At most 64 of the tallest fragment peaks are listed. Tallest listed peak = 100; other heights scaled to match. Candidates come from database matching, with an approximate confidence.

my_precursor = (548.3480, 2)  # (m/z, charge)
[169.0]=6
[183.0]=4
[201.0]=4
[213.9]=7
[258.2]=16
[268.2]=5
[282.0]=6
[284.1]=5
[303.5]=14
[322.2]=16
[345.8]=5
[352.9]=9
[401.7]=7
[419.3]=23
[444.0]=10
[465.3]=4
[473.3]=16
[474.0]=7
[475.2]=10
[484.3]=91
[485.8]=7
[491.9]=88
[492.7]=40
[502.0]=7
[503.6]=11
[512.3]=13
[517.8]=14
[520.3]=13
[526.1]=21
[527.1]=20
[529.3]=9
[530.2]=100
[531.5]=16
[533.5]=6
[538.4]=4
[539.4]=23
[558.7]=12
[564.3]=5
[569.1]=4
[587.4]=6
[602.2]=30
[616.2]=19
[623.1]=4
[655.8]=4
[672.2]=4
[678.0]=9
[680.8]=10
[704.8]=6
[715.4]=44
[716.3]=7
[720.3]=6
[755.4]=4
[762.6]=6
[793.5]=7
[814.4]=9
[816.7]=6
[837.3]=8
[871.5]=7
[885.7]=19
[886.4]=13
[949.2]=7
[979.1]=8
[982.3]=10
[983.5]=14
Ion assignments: 473.3 is y4, 602.2 is y5, 715.4 is y6, 814.4 is y7, 885.7 is y8, 491.9 is y9(2+), 793.5 is b8, 183.0 is a2, 539.4 is precursor-H2O(2+), 716.3 is y6 M+1
Best hit: IPAVIEAVRK (confidence 0.99)
Modifications: none | Formula: C50H90N14O13 | Calculated mass: 1094.6812 Da | Precursor mass error: +0.2 ppm | Share of listed intensity explained: 26% | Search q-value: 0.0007 | Organism: Trichococcus patagoniensis | Observed mass: 1094.681 Da | Residues the ladder does not order: A7-V8, R9-K10

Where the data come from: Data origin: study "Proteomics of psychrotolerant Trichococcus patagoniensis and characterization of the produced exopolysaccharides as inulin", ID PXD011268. The sample material stems from Trichococcus patagoniensis. Sample conditions: strain: DSM 18806T; material: cells; treatment: growth at 30 °C; extract: French press lysate, in-gel tryptic digest; fraction: gel slice b. Protease used: trypsin. Acquisition details: instrument LTQ Orbitrap, fragmentation CID. Low-resolution MS/MS; allow 0.5 m/z on fragment masses.